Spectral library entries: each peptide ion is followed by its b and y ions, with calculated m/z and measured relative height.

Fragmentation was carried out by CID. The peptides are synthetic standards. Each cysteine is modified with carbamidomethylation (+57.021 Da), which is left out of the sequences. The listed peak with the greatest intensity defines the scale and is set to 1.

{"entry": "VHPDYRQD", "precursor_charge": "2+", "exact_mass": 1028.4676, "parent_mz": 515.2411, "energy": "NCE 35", "peaks": {"793.348": [1.00, "y6"], "237.135": [0.41, "b2"], "465.707": [0.14, "y7++"], "581.268": [0.08, "y4"], "397.177": [0.03, "y6++"], "449.214": [0.03, "b4"]}}

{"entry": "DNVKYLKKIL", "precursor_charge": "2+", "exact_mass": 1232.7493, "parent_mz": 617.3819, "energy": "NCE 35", "peaks": {"551.835": [1.00, "b9++"], "495.293": [0.23, "b8++"], "559.868": [0.23, "y9++"], "733.388": [0.09, "b6"], "777.523": [0.09, "y6"], "905.618": [0.09, "y7"], "989.578": [0.09, "b8"], "230.077": [0.08, "b2"], "861.483": [0.08, "b7"], "373.281": [0.06, "y3"], "502.847": [0.06, "y8++"], "245.186": [0.05, "y2"], "329.146": [0.04, "b3"], "389.265": [0.04, "y6++"], "501.376": [0.04, "y4"], "453.313": [0.02, "y7++"], "457.241": [0.02, "b4"], "620.304": [0.01, "b5"]}}

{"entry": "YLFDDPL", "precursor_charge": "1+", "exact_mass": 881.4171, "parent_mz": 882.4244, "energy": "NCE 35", "peaks": {"654.277": [1.00, "b5"], "606.277": [0.10, "y5"], "539.250": [0.08, "b4"], "751.330": [0.07, "b6"], "277.155": [0.05, "b2"], "424.223": [0.05, "b3"], "344.182": [0.04, "y3"], "459.209": [0.02, "y4"]}}

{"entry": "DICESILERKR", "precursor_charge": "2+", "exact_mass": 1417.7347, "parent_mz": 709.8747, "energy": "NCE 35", "peaks": {"652.361": [1.00, "y10++"], "701.442": [0.37, "y5"], "1244.630": [0.27, "b10"], "451.283": [0.16, "y7++"], "459.315": [0.14, "y3"], "303.214": [0.07, "y2"], "518.192": [0.07, "b4"], "588.358": [0.05, "y4"], "595.819": [0.05, "y9++"], "389.149": [0.04, "b3"], "515.804": [0.03, "y8++"], "605.224": [0.03, "b5"], "1116.535": [0.03, "b9"], "229.118": [0.02, "b2"], "558.771": [0.02, "b9++"], "901.558": [0.02, "y7"], "622.819": [0.01, "b10++"], "831.392": [0.01, "b7"]}}

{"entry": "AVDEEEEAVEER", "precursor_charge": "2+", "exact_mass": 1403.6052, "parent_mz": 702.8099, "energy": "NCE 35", "peaks": {"433.204": [1.00, "y3"], "532.273": [0.63, "y4"], "972.416": [0.58, "b9"], "603.310": [0.52, "y5"], "861.395": [0.45, "y7"], "732.352": [0.44, "y6"], "873.347": [0.41, "b8"], "667.291": [0.38, "y11++"], "673.268": [0.38, "b6"], "1234.507": [0.32, "y10"], "1101.458": [0.27, "b10"], "802.310": [0.26, "b7"], "304.162": [0.25, "y2"], "990.437": [0.25, "y8"], "617.757": [0.23, "y10++"], "415.182": [0.19, "b4"], "544.225": [0.19, "b5"], "560.244": [0.16, "y9++"], "1119.480": [0.12, "y9"], "1230.501": [0.12, "b11"], "286.140": [0.05, "b3"], "495.722": [0.05, "y8++"], "366.680": [0.03, "y6++"], "431.201": [0.03, "y7++"]}}

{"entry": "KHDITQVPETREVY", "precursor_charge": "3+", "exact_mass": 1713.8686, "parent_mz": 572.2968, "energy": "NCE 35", "peaks": {"447.222": [1.00, "y7++"], "893.436": [0.79, "y7"], "767.405": [0.69, "b13++"], "411.727": [0.56, "b7++"], "822.447": [0.53, "b7"], "717.870": [0.10, "b12++"], "723.378": [0.10, "b6"], "362.193": [0.07, "b6++"], "182.081": [0.05, "y1"], "460.253": [0.05, "b8++"], "496.756": [0.05, "y8++"], "667.341": [0.05, "y5"], "796.384": [0.05, "y6"], "793.894": [0.04, "y13++"], "524.775": [0.03, "b9++"], "560.785": [0.03, "y9++"], "381.188": [0.02, "b3"], "494.272": [0.02, "b4"], "566.293": [0.02, "y4"], "653.349": [0.02, "b11++"], "992.505": [0.02, "y8"], "281.150": [0.01, "y2"], "595.320": [0.01, "b5"], "611.309": [0.01, "y10++"]}}

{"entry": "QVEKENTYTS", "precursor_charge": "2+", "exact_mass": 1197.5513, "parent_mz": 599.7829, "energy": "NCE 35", "peaks": {"547.262": [1.00, "b9++"], "992.468": [0.46, "b8"], "207.098": [0.35, "y2"], "971.432": [0.24, "y8"], "496.738": [0.20, "b8++"], "370.161": [0.17, "y3"], "829.405": [0.17, "b7"], "228.134": [0.13, "b2"], "471.209": [0.13, "y4"], "485.272": [0.11, "b4"], "714.294": [0.11, "y6"], "728.357": [0.11, "b6"], "357.177": [0.09, "b3"], "842.389": [0.09, "y7"], "535.754": [0.07, "y9++"], "486.219": [0.06, "y8++"], "585.251": [0.06, "y5"], "415.206": [0.04, "b7++"], "614.314": [0.04, "b5"]}}

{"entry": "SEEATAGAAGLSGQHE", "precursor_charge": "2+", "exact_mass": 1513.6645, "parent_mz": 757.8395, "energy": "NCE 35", "peaks": {"727.337": [1.00, "y7"], "926.433": [0.83, "y10"], "798.374": [0.66, "y8"], "557.231": [0.52, "y5"], "684.313": [0.43, "b15++"], "717.305": [0.37, "b8"], "997.470": [0.37, "y11"], "470.199": [0.35, "y4"], "1045.480": [0.30, "b12"], "670.315": [0.28, "y6"], "788.342": [0.28, "b9"], "958.448": [0.27, "b11"], "869.411": [0.24, "y9"], "1098.517": [0.22, "y12"], "589.246": [0.21, "b6"], "417.162": [0.13, "b4"], "649.802": [0.13, "y14++"], "714.323": [0.13, "y15++"], "845.364": [0.12, "b10"], "646.268": [0.10, "b7"], "499.239": [0.09, "y11++"], "1169.555": [0.09, "y13"], "518.209": [0.08, "b5"], "285.119": [0.06, "y2"], "585.281": [0.06, "y13++"], "346.124": [0.05, "b3"], "399.691": [0.05, "y8++"], "549.762": [0.04, "y12++"], "1230.560": [0.04, "b14"], "1367.619": [0.04, "b15"], "413.178": [0.03, "y3"], "435.209": [0.03, "y9++"], "1298.597": [0.02, "y14"]}}

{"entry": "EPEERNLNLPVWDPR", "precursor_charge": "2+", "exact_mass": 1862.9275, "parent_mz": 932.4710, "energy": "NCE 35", "peaks": {"1592.770": [1.00, "b13"], "272.172": [0.37, "y2"], "868.416": [0.32, "b7"], "755.332": [0.05, "b6"], "769.399": [0.02, "y6"], "819.423": [0.02, "y13++"], "882.483": [0.02, "y7"], "1109.610": [0.02, "y9"]}}

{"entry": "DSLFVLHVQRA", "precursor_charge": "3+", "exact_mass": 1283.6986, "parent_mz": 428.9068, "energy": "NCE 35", "peaks": {"485.285": [1.00, "y8++"], "541.827": [0.41, "y9++"], "411.751": [0.19, "y7++"], "362.217": [0.15, "y6++"], "203.066": [0.06, "b2"], "316.150": [0.03, "b3"], "305.675": [0.02, "y5++"], "463.219": [0.01, "b4"]}}

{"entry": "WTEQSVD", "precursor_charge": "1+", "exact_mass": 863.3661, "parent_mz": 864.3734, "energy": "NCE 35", "peaks": {"731.336": [1.00, "b6"], "545.235": [0.29, "b4"], "632.267": [0.25, "b5"], "448.204": [0.09, "y4"], "577.246": [0.09, "y5"], "678.294": [0.07, "y6"], "417.177": [0.05, "b3"], "288.134": [0.02, "b2"]}}

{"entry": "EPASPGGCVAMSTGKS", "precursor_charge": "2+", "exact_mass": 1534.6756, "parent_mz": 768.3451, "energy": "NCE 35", "peaks": {"576.263": [1.00, "y12++"], "1151.518": [0.87, "y12"], "619.779": [0.49, "y13++"], "479.246": [0.37, "y5"], "610.286": [0.24, "y6"], "681.324": [0.24, "y7"], "655.297": [0.13, "y14++"], "715.824": [0.11, "b15++"], "997.444": [0.10, "y10"], "392.214": [0.08, "y4"], "780.392": [0.07, "y8"], "1054.466": [0.07, "y11"], "940.423": [0.06, "y9"], "703.824": [0.05, "y15++"], "1057.444": [0.05, "b11"], "1238.550": [0.05, "y13"], "926.404": [0.04, "b10"], "291.166": [0.03, "y3"], "385.172": [0.03, "b4"], "1144.476": [0.02, "b12"], "1245.524": [0.02, "b13"], "1302.545": [0.02, "b14"], "539.246": [0.01, "b6"], "596.267": [0.01, "b7"], "756.298": [0.01, "b8"], "855.367": [0.01, "b9"], "1309.588": [0.01, "y14"]}}

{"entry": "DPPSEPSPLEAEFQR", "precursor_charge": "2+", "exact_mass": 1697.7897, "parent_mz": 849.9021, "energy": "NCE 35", "peaks": {"1173.590": [1.00, "y10"], "743.862": [0.48, "y13++"], "792.389": [0.36, "y14++"], "526.214": [0.21, "b5"], "989.505": [0.13, "y8"], "650.326": [0.09, "y5"], "1486.717": [0.08, "y13"], "579.289": [0.05, "y4"], "710.299": [0.05, "b7"], "1049.479": [0.05, "b10"], "1302.632": [0.05, "y11"], "1389.664": [0.05, "y12"], "450.246": [0.04, "y3"], "779.368": [0.04, "y6"], "1076.537": [0.04, "y9"], "310.140": [0.03, "b3"], "397.172": [0.03, "b4"], "651.820": [0.03, "y11++"], "920.436": [0.03, "b9"], "1120.516": [0.03, "b11"], "1249.558": [0.03, "b12"], "587.299": [0.02, "y10++"], "1524.685": [0.02, "b14"], "1396.627": [0.01, "b13"]}}

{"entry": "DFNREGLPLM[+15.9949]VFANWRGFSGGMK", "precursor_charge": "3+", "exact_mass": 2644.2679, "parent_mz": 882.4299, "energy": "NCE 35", "peaks": {"832.395": [1.00, "b7"], "1250.089": [1.00, "b22++"], "1184.568": [0.67, "b21++"], "1210.579": [0.67, "y11"], "679.327": [0.33, "y12++"], "907.447": [0.33, "y16++"], "1025.499": [0.33, "y9"], "1139.542": [0.33, "y10"], "1357.647": [0.33, "y12"]}}